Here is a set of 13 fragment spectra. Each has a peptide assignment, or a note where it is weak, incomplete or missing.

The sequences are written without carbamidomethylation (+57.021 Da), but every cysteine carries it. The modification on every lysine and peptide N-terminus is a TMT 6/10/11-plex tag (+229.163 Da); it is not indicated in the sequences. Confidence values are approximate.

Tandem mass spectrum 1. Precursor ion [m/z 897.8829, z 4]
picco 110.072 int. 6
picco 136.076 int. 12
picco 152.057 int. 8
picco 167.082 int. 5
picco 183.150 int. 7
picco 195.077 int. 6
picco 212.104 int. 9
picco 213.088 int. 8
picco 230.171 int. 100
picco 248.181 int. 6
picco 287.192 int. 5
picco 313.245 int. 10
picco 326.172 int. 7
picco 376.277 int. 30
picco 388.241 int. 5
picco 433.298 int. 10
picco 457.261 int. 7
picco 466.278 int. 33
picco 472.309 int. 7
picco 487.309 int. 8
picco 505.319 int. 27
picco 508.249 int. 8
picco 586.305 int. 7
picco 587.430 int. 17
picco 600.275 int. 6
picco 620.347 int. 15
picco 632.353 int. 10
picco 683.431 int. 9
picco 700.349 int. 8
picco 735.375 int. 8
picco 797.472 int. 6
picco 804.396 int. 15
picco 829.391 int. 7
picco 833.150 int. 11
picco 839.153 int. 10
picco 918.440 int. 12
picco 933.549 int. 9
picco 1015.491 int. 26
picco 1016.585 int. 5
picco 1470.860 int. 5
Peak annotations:
- y1 +K, 376.277
- y2 +E, 505.319
- y3 +D, 620.347
- y4 +D, 735.375
- b1 +G, 287.192
- b2 +T, 388.241
- y2-18, 487.309
- y5-98, 804.396
- y6-98, 918.440
- y7-98, 1015.491
- y7-98(2+), 508.249
- b3-98, 457.261
- b4-98, 586.305
- b5-98, 700.349
- b6-98, 829.391
- internal-PLD, 326.172
- internal-KPLD, 683.431
- Imm-Y, 136.076
- cleaved tag, 230.171
Proposed sequence: GTS[Phospho]ENEEDDDDYNKPLDPNS[Phospho]DDEK
Certainty: 95%

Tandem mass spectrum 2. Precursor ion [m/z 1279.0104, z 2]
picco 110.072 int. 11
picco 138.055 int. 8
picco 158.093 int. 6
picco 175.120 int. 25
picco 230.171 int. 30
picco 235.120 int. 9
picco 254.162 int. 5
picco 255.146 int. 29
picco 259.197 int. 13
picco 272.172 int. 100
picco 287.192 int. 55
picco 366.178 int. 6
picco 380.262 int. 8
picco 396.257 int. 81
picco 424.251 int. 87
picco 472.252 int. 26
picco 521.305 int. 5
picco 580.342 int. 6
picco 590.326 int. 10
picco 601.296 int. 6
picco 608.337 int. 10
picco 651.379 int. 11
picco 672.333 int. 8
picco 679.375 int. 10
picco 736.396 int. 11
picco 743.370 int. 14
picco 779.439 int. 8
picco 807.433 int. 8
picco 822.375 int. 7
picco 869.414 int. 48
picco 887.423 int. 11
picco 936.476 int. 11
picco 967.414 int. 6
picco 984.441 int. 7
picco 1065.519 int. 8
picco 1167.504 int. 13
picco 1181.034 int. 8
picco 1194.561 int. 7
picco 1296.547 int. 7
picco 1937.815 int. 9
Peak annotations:
- y1 +R, 175.120
- y2 +P, 272.172
- y4 +AE, 472.252
- y5 +E, 601.296
- y6 +A, 672.333
- y7 +A, 743.370
- b1 +G, 287.192
- b2 +H, 424.251
- b3 +P, 521.305
- b4 +S, 608.337
- b5 +A, 679.375
- b6 +G, 736.396
- b7 +A, 807.433
- b8 +E, 936.476
- b9 +E, 1065.519
- b10 +E, 1194.561
- y1-17, 158.093
- y2-18, 254.162
- y2-17, 255.146
- y9-98, 869.414
- y10-98, 984.441
- b4-18, 590.326
- a1, 259.197
- a2, 396.257
- a4, 580.342
- a5, 651.379
- a7, 779.439
- internal-HP, 235.120
- Imm-H, 110.072
- cleaved tag, 230.171
Proposed sequence: GHPSAGAEEEGGS[Phospho]DGS[Phospho]AAEAEPR
Certainty: 99%

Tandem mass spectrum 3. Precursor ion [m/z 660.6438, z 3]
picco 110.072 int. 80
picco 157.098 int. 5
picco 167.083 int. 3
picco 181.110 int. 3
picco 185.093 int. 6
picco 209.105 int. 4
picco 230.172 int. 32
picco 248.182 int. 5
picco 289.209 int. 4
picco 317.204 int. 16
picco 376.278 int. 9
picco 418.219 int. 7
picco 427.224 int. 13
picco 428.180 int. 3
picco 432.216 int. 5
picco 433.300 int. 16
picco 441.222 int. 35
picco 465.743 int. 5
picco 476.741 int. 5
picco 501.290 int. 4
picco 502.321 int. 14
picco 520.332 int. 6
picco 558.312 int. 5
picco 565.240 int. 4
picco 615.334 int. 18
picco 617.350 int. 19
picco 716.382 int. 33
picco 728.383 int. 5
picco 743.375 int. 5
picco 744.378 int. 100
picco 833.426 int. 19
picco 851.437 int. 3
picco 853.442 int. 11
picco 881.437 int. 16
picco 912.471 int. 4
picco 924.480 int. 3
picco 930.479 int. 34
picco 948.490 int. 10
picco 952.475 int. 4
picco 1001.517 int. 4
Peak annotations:
- y1 +K, 376.278
- y2 +G, 433.300
- b1 +S, 317.204
- b3 +PS, 501.290
- b4 +G, 558.312
- b5 +G, 615.334
- b6 +E, 744.378
- b7 +H, 881.437
- b7(2+), 441.222
- b8 +A, 952.475
- b8(2+), 476.741
- y3-98, 502.321
- y4-98, 617.350
- y6-98, 833.426
- y7-98, 930.479
- y7-98(2+), 465.743
- y8-98, 1001.517
- b7-18(2+), 432.216
- a1, 289.209
- a6, 716.382
- a7, 853.442
- a8, 924.480
- internal-PS-28, 157.098
- internal-PS-18, 167.083
- internal-HA-28, 181.110
- internal-PS, 185.093
- internal-HA, 209.105
- internal-PSGGE, 428.180
- internal-PSGGEH, 565.240
- Imm-H, 110.072
- cleaved tag, 230.172
Proposed sequence: SPSGGEHAPSEDS[Phospho]GK
Certainty: 90%
Other possibilities: SPSGGEHAPS[Phospho]EDSGK (10%)

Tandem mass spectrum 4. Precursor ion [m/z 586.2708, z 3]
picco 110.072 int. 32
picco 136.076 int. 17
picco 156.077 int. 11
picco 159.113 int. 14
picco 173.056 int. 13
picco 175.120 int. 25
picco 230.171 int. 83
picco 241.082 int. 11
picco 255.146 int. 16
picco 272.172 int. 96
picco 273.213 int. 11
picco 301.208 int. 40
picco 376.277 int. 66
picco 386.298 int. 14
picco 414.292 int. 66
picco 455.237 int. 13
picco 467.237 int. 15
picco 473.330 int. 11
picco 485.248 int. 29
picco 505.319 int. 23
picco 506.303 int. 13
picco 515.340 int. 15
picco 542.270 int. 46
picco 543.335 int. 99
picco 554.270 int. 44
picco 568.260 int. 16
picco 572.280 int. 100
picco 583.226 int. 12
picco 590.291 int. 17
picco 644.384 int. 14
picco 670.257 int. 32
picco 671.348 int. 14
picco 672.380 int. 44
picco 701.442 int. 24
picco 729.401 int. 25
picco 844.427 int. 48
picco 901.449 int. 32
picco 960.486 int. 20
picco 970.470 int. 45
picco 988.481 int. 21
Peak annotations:
- y1 +R, 175.120
- y2 +P, 272.172
- y5 +GSS[Phospho], 583.226
- y6 +S, 670.257
- b1 +A, 301.208
- b2 +L, 414.292
- b3 +E, 543.335
- b4 +E, 672.380
- b5 +G, 729.401
- b6 +D, 844.427
- b7 +G, 901.449
- b8 +S, 988.481
- y2-17, 255.146
- y5-98, 485.248
- y6-98, 572.280
- y7-98, 671.348
- b8-18, 970.470
- a1, 273.213
- a2, 386.298
- a3, 515.340
- a4, 644.384
- a8, 960.486
- internal-GD, 173.056
- cleaved tag, 230.171
Proposed sequence: ALEEGDGSVSGSS[Phospho]PR
Certainty: 90%
Other possibilities: ALEEGDGSVSGS[Phospho]SPR (5%)

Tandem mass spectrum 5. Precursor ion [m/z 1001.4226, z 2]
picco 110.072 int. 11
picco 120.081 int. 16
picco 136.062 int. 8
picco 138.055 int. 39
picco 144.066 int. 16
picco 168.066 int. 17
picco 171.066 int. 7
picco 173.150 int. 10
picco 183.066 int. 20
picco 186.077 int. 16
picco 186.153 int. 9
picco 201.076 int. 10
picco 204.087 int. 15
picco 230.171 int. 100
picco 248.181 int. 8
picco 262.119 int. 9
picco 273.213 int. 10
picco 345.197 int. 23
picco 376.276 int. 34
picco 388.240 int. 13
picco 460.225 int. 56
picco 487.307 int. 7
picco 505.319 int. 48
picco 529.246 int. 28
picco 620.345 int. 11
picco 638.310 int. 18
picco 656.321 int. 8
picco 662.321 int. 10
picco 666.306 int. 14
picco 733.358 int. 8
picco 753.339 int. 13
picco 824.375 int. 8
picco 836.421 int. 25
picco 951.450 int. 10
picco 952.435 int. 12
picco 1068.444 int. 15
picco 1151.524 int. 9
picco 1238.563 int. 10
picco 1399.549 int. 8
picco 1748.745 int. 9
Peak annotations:
- y1 +K, 376.276
- y2 +E, 505.319
- y3 +D, 620.345
- y5 +SE, 836.421
- y6 +D, 951.450
- y8 +AE, 1151.524
- y9 +S, 1238.563
- b1 +D, 345.197
- b2 +D, 460.225
- y2-18, 487.307
- b3-98, 529.246
- b4-98, 666.306
- b5-98, 753.339
- b6-98, 824.375
- b8-98, 1068.444
- b11-98, 1399.549
- p-98(2+), 952.435
- Imm-H, 110.072
- cleaved tag, 230.171
Proposed sequence: DDS[Phospho]HSAEDSEDEK
Certainty: 95%

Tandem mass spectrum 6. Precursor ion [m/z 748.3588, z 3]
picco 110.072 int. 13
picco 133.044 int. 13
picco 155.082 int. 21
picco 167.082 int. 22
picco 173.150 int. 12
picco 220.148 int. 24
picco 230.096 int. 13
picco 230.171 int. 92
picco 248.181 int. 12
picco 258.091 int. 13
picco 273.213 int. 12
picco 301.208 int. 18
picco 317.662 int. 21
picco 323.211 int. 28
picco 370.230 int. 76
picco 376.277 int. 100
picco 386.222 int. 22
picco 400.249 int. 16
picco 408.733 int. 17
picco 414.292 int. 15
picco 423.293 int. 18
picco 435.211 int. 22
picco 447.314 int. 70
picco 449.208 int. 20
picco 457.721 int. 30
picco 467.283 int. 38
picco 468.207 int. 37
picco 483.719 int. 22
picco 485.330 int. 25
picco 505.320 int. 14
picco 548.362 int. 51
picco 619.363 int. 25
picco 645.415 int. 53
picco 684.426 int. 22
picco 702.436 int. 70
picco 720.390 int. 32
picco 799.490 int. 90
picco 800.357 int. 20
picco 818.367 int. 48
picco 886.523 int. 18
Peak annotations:
- y1 +K, 376.277
- y2 +A, 447.314
- y3 +T, 548.362
- y4 +P, 645.415
- y4(2+), 323.211
- y5 +G, 702.436
- y6 +P, 799.490
- y6(2+), 400.249
- y7 +S, 886.523
- b1 +A, 301.208
- b2 +S[Phospho], 468.207
- y5-18, 684.426
- b2-98, 370.230
- b3-98, 467.283
- b6-98, 818.367
- a1, 273.213
- internal-PG, 155.082
- internal-PC-28, 230.096
- internal-PC, 258.091
- Imm-C(cam), 133.044
- cleaved tag, 230.171
Proposed sequence: AS[Phospho]PPSS[Phospho]PCLASPGPTAK
Certainty: 75%
Other possibilities: AS[Phospho]PPS[Phospho]SPCLASPGPTAK (20%)

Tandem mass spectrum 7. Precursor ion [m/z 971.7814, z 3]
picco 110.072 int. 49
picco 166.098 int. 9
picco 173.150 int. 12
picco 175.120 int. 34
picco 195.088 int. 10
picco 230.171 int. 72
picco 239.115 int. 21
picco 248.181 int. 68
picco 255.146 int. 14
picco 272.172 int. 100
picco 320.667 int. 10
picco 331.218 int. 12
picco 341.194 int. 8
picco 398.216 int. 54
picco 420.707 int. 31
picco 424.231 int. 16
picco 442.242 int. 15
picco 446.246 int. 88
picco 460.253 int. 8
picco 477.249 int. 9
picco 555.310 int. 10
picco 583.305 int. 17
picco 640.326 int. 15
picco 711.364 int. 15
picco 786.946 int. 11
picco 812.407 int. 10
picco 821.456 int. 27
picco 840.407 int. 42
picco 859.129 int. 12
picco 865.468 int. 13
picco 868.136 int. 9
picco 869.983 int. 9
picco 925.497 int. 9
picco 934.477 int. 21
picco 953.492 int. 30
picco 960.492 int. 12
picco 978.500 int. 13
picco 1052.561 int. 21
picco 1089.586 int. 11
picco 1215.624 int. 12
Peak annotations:
- y1 +R, 175.120
- y2 +P, 272.172
- b1 +T, 331.218
- b2 +D, 446.246
- b3 +H, 583.305
- b4 +G, 640.326
- b4(2+), 320.667
- b5 +A, 711.364
- b6 +E, 840.407
- b6(2+), 420.707
- b7 +I, 953.492
- b7(2+), 477.249
- b8 +V, 1052.561
- b9 +Y, 1215.624
- b10(2+) +K, 786.946
- y2-17, 255.146
- y3-98, 341.194
- y4-98, 442.242
- b11-98(2+), 821.456
- b12-98(2+), 869.983
- a3, 555.310
- a6, 812.407
- a7, 925.497
- internal-HG, 195.088
- Imm-H, 110.072
- cleaved tag, 230.171
Proposed sequence: TDHGAEIVYKS[Phospho]PVVS[Phospho]GDTS[Phospho]PR
Certainty: 95%

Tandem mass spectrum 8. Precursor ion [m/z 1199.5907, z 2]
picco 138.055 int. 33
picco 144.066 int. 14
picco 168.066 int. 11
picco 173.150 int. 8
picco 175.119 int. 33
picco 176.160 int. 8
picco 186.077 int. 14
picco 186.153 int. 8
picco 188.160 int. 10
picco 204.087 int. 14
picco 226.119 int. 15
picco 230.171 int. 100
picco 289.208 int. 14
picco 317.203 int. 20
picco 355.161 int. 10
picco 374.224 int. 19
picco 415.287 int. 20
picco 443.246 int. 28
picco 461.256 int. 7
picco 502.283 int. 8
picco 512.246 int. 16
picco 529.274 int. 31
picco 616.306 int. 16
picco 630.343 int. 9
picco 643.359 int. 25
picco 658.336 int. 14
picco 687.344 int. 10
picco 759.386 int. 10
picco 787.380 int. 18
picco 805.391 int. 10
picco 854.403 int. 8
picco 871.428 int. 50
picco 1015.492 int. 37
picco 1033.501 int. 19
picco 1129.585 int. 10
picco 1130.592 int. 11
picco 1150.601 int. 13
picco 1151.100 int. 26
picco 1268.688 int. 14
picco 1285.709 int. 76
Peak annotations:
- y1 +R, 175.119
- y4 +PQE, 529.274
- y5 +S, 616.306
- y6 +A, 687.344
- y8 +PS, 871.428
- y10 +GK, 1285.709
- y10(2+), 643.359
- b1 +S, 317.203
- b2 +G, 374.224
- b3 +S, 461.256
- y4-17, 512.246
- y8-17, 854.403
- y10-17, 1268.688
- b3-18, 443.246
- b5-98, 658.336
- b6-98, 787.380
- b8-98, 1015.492
- a1, 289.208
- p-98(2+), 1150.601
- internal-PQ, 226.119
- internal-PQE, 355.161
- internal-GK, 415.287
- cleaved tag, 230.171
- p-98(2+) isotope, 1151.100
Proposed sequence: SGSS[Phospho]QELDGKPSASPQER
Certainty: 80%
Other possibilities: SGS[Phospho]SQELDGKPSASPQER (15%)

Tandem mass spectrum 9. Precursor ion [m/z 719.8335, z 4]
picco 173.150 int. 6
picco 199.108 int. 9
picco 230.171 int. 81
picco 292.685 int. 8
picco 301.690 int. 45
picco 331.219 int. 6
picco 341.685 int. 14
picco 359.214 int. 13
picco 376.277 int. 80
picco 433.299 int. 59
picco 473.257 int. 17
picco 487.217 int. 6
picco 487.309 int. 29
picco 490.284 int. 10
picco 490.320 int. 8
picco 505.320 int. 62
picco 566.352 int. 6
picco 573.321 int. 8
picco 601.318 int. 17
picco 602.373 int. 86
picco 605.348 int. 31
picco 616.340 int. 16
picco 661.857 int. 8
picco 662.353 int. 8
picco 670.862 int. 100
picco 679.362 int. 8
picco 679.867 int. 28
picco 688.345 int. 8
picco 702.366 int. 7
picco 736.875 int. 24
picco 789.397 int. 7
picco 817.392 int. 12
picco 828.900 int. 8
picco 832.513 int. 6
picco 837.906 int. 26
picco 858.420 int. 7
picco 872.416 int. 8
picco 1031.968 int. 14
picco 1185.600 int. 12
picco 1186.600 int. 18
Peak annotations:
- y1 +K, 376.277
- y2 +E, 505.320
- y3 +P, 602.373
- y3(2+), 301.690
- b1 +E, 359.214
- b2 +N, 473.257
- b3 +Q, 601.318
- b4 +S, 688.345
- b5 +E, 817.392
- b7(2+) +GK, 616.340
- y2-18, 487.309
- y3-18(2+), 292.685
- b9-98(2+), 679.362
- b10-98(2+), 736.875
- b12-98(2+), 837.906
- b16-98(2+), 1031.968
- a1, 331.219
- a3, 573.321
- a5, 789.397
- cleaved tag, 230.171
Proposed sequence: ENQSEGKGS[Phospho]DSDSEGDNPEK
Certainty: 85%
Other possibilities: ENQSEGKGSDS[Phospho]DSEGDNPEK (5%)

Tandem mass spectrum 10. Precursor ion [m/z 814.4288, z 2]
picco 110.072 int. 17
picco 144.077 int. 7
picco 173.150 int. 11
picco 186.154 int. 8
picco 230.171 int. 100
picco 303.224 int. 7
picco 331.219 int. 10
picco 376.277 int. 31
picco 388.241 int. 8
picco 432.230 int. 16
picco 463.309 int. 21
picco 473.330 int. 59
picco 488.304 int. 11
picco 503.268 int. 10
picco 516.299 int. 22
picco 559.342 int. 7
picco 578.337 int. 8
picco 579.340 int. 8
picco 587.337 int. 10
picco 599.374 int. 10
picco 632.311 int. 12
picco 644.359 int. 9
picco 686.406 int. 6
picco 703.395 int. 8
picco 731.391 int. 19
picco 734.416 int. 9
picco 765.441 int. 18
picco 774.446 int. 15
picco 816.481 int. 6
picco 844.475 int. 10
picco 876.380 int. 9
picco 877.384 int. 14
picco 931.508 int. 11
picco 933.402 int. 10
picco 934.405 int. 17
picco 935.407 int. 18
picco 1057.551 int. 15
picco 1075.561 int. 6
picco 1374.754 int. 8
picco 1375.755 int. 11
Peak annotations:
- y1 +K, 376.277
- y2 +P, 473.330
- b1 +T, 331.219
- b2 +G, 388.241
- b3 +Q, 516.299
- b4 +A, 587.337
- b5 +G, 644.359
- b6 +S, 731.391
- b7 +L, 844.475
- b8 +S, 931.508
- y4-98, 599.374
- y5-98, 686.406
- b10-98, 1057.551
- a1, 303.224
- a3, 488.304
- a4, 559.342
- a6, 703.395
- a7, 816.481
- p-98(2+), 765.441
- cleaved tag, 230.171
Proposed sequence: TGQAGSLSGS[Phospho]PK
Certainty: 99%

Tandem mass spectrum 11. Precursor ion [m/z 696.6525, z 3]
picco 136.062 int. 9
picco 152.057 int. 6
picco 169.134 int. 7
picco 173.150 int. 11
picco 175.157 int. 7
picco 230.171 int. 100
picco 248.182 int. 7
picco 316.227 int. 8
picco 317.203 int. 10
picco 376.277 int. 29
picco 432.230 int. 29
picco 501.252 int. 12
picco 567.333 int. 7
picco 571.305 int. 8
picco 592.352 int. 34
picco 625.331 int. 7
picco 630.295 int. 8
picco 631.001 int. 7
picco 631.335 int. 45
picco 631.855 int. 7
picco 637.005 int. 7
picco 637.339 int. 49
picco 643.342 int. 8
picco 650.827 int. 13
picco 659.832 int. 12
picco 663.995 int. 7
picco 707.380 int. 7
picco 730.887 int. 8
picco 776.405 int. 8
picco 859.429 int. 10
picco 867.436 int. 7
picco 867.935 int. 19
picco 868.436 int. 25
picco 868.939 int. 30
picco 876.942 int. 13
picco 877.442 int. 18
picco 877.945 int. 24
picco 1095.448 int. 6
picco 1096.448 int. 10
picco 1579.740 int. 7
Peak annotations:
- y1 +K, 376.277
- y3 +SE, 592.352
- y4 +D, 707.380
- b1 +S, 317.203
- b2 +D, 432.230
- y5-98, 776.405
- y6-98(2+), 567.333
- y7-98(2+), 631.855
- b3-98, 501.252
- b4-98, 630.295
- p-98(3+), 663.995
- cleaved tag, 230.171
Proposed sequence: SDS[Phospho]EEKS[Phospho]DSEK
Certainty: 99%

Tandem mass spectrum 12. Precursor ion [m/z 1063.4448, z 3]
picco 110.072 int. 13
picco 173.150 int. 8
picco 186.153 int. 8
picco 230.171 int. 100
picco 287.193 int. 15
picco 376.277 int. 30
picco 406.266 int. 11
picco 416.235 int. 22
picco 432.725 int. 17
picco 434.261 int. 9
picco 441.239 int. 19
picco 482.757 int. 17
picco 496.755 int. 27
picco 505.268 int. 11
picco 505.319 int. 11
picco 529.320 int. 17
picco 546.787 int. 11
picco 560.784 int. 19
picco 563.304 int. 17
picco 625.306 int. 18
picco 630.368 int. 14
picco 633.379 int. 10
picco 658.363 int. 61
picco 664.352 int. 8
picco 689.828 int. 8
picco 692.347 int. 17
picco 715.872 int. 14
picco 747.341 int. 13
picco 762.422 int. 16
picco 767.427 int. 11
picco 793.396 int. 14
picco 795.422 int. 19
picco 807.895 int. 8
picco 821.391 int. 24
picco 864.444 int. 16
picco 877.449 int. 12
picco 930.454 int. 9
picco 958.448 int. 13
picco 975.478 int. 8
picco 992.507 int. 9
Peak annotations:
- y1 +K, 376.277
- y2 +E, 505.319
- y3 +Q, 633.379
- y4 +E, 762.422
- y5 +D, 877.449
- b1 +G, 287.193
- b2 +F, 434.261
- b3 +E, 563.304
- b4 +E, 692.347
- b5 +E, 821.391
- b6 +H, 958.448
- b7(2+) +K, 658.363
- b8(2+) +D, 715.872
- b10-98(2+), 807.895
- a2, 406.266
- a4, 664.352
- a5, 793.396
- a6, 930.454
- Imm-H, 110.072
- cleaved tag, 230.171
Proposed sequence: GFEEEHKDS[Phospho]DDDSS[Phospho]DDEQEK
Certainty: 45%
Other possibilities: GFEEEHKDS[Phospho]DDDS[Phospho]SDDEQEK (45%); GFEEEHKDSDDDS[Phospho]S[Phospho]DDEQEK (10%)

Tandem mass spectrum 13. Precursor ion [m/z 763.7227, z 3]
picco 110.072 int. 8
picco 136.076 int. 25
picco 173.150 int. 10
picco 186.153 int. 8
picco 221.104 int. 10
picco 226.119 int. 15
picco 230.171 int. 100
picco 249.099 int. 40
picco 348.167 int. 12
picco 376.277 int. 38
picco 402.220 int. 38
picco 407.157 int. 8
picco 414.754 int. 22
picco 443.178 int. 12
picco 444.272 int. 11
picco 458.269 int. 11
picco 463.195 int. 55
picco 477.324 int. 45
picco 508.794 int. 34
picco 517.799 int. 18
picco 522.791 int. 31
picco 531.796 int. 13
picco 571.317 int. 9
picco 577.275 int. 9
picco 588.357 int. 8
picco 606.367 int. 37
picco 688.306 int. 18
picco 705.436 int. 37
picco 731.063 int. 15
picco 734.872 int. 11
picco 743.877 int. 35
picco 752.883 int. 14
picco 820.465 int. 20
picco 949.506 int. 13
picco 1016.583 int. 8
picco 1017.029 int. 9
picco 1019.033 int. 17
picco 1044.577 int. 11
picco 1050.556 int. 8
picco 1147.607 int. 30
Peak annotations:
- y1 +K, 376.277
- y2 +T, 477.324
- y3 +E, 606.367
- y4 +V, 705.436
- y5 +D, 820.465
- y6 +E, 949.506
- y7 +T, 1050.556
- y8 +P, 1147.607
- b2 +GD, 402.220
- y3-18, 588.357
- b4-98(2+), 414.754
- b5-98(2+), 458.269
- b6-98, 1044.577
- b6-98(2+), 522.791
- b7-98(2+), 571.317
- b10-98(2+), 743.877
- p-98(3+), 731.063
- internal-PTED, 443.178
- cleaved tag, 230.171
Proposed sequence: GDKS[Phospho]SEPTEDVETK
Certainty: 90%
Other possibilities: GDKSS[Phospho]EPTEDVETK (10%)

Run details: Organism of origin: Mus musculus. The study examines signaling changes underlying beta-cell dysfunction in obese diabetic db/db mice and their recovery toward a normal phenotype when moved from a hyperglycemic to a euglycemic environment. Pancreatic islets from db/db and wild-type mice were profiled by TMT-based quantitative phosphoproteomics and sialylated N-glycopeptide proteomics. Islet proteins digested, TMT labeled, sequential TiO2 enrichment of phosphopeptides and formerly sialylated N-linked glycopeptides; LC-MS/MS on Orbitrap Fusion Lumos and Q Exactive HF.